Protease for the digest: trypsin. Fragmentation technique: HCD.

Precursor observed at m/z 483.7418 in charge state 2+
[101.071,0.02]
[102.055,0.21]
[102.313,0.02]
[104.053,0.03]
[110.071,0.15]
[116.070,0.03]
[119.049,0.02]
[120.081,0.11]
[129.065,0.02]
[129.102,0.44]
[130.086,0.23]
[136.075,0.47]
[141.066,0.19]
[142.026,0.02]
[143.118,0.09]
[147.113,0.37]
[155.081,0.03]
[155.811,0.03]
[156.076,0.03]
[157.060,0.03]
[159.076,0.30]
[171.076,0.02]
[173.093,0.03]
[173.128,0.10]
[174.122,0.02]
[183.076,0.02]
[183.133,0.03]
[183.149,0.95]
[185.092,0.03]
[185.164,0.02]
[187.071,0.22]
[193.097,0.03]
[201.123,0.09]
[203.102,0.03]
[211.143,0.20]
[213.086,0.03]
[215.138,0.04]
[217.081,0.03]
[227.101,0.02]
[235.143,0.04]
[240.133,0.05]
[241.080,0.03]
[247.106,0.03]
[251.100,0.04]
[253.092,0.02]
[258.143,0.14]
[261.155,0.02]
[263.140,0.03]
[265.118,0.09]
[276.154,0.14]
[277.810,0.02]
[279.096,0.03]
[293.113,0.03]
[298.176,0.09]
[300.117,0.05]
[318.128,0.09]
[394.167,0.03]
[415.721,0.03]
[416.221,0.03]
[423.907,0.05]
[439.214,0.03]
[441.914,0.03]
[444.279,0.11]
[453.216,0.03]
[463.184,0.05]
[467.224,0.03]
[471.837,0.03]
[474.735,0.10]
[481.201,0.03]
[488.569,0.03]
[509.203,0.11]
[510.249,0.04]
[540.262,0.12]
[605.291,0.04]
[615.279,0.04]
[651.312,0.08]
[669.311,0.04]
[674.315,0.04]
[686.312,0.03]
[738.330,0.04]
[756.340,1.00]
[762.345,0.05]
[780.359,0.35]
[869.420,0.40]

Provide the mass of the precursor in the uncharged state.
Neutral mass = 2 × (m/z − 1.00728) = 965.469 Da.

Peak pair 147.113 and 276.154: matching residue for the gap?
The gap amounts to 129.041; the matching residue is glutamate (E) at residue mass 129.043.

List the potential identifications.
PLSETYEK
Confidence: 99%

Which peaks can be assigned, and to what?
147.113	y1
276.154	y2
439.214	y3
540.262	y4
669.311	y5
756.340	y6
869.420	y7
211.143	b2
298.176	b3
129.102	y1-18
130.086	y1-17
258.143	y2-18
738.330	y6-18
510.249	b5-18
183.149	a2
474.735	prec-18^2
173.128	int(LS-28)
201.123	int(LS)
217.081	int(SE)
247.106	int(TY-18)
265.118	int(TY)
293.113	int(YE)
300.117	int(SET-18)
318.128	int(SET)
102.055	immonium E
136.075	immonium Y

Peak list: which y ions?
y1, y2, y3, y4, y5, y6 and y7.

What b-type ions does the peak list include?
b2 and b3.

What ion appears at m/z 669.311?
The ion y5 accounts for m/z 669.311: the last 5 residues (ETYEK), charge 1+.

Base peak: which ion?
At m/z 756.340 the ion is y6, which denotes the last 6 residues (SETYEK), charge 1+.